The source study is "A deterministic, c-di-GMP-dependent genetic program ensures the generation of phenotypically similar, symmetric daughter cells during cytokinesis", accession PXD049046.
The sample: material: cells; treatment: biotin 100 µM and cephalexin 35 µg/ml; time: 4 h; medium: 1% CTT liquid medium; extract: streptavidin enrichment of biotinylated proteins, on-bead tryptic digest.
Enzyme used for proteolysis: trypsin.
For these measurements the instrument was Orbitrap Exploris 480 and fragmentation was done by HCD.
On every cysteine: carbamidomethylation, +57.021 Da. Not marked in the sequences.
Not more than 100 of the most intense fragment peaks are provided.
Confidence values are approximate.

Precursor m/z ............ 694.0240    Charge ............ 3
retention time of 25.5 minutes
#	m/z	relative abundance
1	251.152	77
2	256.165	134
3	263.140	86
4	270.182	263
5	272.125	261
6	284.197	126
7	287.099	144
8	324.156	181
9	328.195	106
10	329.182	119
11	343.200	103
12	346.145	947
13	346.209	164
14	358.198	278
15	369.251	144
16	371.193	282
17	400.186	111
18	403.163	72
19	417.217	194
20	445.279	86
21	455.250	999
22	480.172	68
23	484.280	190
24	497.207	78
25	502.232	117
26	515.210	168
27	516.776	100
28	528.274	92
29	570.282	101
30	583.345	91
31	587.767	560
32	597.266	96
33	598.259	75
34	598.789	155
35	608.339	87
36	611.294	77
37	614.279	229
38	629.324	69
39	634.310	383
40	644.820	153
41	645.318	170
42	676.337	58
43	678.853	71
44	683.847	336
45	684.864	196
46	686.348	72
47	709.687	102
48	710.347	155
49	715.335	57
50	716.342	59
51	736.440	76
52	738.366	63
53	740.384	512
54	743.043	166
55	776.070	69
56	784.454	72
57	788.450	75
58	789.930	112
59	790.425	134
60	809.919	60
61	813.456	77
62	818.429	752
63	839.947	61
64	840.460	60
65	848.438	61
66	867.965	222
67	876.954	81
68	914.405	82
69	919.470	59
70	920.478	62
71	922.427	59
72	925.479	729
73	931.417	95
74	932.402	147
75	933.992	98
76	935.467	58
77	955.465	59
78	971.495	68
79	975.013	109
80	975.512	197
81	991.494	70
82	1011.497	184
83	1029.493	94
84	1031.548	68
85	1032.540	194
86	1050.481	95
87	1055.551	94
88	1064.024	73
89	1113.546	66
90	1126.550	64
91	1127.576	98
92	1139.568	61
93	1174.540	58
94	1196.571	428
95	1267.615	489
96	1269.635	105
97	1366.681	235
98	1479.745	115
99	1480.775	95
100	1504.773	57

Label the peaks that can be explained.
256.17 = internal VGV, 263.14 = internal YV, 270.18 = internal GVL, 272.13 = internal DVG, 284.20 = internal LVA, 329.18 = y3-17, 346.15 = b3, 346.21 = y3, 369.25 = internal VGVL, 371.19 = internal VDVG, 445.28 = y4, 502.23 = b5, 570.28 = y9^2+, 598.79 = y10^2+, 608.34 = y5, 634.31 = y11^2+, 683.85 = y12^2+, 736.44 = y6, 740.38 = y13^2+, 789.93 = y14^2+, 790.43 = y14^2+ isotope, 809.92 = y15-17^2+, 813.46 = b8, 818.43 = y15^2+, 867.97 = y16^2+, 925.48 = y17^2+, 975.01 = y18^2+, 975.51 = y18^2+ isotope, 1011.50 = y8, 1139.57 = y9, 1196.57 = y10, 1267.62 = y11, 1366.68 = y12, 1479.75 = y13

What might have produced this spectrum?
MVDVGVLVAGQCDKYVQAK (confident, 99%)